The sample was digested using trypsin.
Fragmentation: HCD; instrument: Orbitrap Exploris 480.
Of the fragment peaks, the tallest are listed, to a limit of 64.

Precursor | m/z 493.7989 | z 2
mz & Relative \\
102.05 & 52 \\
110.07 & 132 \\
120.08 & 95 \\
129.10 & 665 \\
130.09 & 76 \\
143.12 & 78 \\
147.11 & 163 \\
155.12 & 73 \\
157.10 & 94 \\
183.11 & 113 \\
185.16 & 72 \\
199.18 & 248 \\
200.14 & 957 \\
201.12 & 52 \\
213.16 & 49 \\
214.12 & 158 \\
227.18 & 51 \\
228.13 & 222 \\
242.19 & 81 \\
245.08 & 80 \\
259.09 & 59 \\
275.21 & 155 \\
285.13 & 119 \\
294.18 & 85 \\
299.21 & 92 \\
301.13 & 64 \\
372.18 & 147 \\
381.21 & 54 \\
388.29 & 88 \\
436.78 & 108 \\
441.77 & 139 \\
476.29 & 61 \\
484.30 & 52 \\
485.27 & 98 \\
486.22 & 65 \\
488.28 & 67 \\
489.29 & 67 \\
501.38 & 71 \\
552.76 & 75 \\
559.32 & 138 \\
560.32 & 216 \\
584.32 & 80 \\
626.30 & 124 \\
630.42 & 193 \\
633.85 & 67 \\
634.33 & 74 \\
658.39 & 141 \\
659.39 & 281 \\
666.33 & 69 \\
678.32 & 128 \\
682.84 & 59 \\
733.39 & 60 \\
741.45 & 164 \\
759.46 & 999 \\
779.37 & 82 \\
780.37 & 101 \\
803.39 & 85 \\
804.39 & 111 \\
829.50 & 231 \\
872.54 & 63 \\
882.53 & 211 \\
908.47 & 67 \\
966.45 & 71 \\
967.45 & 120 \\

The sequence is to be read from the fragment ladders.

The precursor is at m/z 493.7989, its charge is 2+, and its neutral mass is 985.583 Da.

y ladder as read from the C-terminus, with water plus a proton (19.018) as the base:
y1 147.11: +128.09 = K
y2 275.21: +128.10 = K
y3 388.29: +113.08 = L/I
y4 501.38: +113.09 = L/I
y5 630.42: +129.04 = E
y6 759.46: +129.04 = E
y7 872.54: +113.08 = L/I
Difference between MH+ and the last y ion: 114.05 = N

b ladder as read from the N-terminus, with a proton (1.007) as the base:
b2 228.13: +227.12 = a gap that may be A + R, or L/I + N, or Q + V (this step gives no order)
b4 486.22: +258.09 = perhaps E + E

The peptide NIEEIIKK is the match, with a theoretical mass of 985.581 Da. Caveat: nothing in these steps tells L from I.

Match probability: 99%
Ion assignments:
ion	m/z
y(1)	147.11
y(2)	275.21
y(3)	388.29
y(4)	501.38
y(5)	630.42
y(6)	759.46
y(7)	872.54
y(7)++	436.78
b(2)	228.13
b(4)	486.22
y(1)-H2O	129.10
y(1)-NH3	130.09
y(6)-H2O	741.45
a(2)	200.14
IEE internal	372.18
Imm-E	102.05
Likely interfering peptide: GVGLVAGNVAK [z=2] - b(2) 157.10, b(3) 214.12, y(5) 488.28, y(6) 559.32, y(7) 658.39